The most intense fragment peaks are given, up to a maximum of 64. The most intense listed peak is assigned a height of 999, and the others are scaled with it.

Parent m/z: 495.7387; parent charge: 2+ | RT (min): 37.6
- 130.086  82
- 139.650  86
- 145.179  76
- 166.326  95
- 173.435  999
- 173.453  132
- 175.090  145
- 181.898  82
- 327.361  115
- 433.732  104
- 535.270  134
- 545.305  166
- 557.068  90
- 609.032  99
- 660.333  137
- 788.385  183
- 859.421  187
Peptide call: MAQDQLER
ID confidence: secure
Molecular formula: C39H67N13O15S
Precursor error: +2.8 ppm
Share of listed intensity explained: 28%
Protein match: Probable ubiquitin carboxyl-terminal hydrolase MINDY-4 (Mindy4, Q3UQI9)
Protein positions: 326-333
Organism: Mus musculus
What each peak is: 545.31 = y4, 660.33 = y5 +D, 788.39 = y6 +Q, 859.42 = y7 +A, 175.09 = a2

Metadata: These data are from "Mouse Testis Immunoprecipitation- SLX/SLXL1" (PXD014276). Origin (species): Mus musculus. Immunoprecipitation of SLX/SLXL1 from mouse testis lysate followed by mass spectrometry. Testes from wild type, Slx knockout, Slxl1 knockout and double knockout males were compared to identify interacting proteins. The sample: material: testis lysate; treatment: SLX/SLXL1 antibody immunoprecipitation. The digesting enzyme was trypsin. Fragmentation = HCD.